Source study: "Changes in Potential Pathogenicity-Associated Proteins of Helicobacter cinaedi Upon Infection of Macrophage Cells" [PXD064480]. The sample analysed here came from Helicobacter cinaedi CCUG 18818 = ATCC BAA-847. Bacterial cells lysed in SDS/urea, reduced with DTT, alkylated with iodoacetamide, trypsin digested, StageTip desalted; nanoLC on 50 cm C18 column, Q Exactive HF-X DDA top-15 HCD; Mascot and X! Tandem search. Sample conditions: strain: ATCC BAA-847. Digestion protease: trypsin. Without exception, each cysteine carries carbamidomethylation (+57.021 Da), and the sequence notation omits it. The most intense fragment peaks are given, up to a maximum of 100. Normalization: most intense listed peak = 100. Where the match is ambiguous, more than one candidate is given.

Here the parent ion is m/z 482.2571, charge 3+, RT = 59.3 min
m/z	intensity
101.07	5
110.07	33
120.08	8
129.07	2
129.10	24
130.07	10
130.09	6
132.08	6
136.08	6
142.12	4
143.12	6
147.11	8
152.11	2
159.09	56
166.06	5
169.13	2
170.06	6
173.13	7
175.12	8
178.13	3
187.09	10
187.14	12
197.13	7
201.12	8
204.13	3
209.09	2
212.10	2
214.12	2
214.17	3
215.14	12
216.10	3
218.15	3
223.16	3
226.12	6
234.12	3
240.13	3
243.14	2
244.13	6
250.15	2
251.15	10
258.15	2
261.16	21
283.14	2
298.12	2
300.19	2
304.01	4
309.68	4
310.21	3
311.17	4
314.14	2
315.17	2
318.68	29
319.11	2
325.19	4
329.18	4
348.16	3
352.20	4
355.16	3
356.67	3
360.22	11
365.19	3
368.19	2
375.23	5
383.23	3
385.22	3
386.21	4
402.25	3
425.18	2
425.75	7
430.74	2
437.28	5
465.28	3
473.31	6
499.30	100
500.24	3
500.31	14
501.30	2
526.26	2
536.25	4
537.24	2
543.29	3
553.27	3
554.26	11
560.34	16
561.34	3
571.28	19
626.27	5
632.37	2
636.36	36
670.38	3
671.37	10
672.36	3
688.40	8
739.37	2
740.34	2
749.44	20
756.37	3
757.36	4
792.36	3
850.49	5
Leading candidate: KEQNAWQSLVNK
Probability: 0.99
Formula: C63H101N19O20
Theoretical neutral mass: 1443.7470 Da
Mass error: +1.7 ppm
Cleavages seen: 10 of 11
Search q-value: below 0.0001
Protein: Small ribosomal subunit protein bS6 (rpsF, A0AAI8MLE7)
Protein's organism: Helicobacter cinaedi
Measured neutral mass: 1443.749 Da
Order not shown by the fragments: K1-E2
Matched peaks:
imm W	159.09
y1-18	129.10
y2	261.16
b5	571.28
y5	560.34
y3	360.22
b5-17	554.26
y6-17	671.37
y6	688.40
y1	147.11
y2-17	244.13
y1-17	130.09
y4	473.31
imm Q	101.07
b6	757.36
QSL internal	329.18
QSL-18 internal	311.17
b3	386.21
b5-18	553.27
b2-18	240.13
a5	543.29
b4	500.24
y6-18	670.38
y2-18	243.14
SLV internal	300.19
b3-18	368.19
QNA internal	314.14
b2	258.15
b6-17	740.34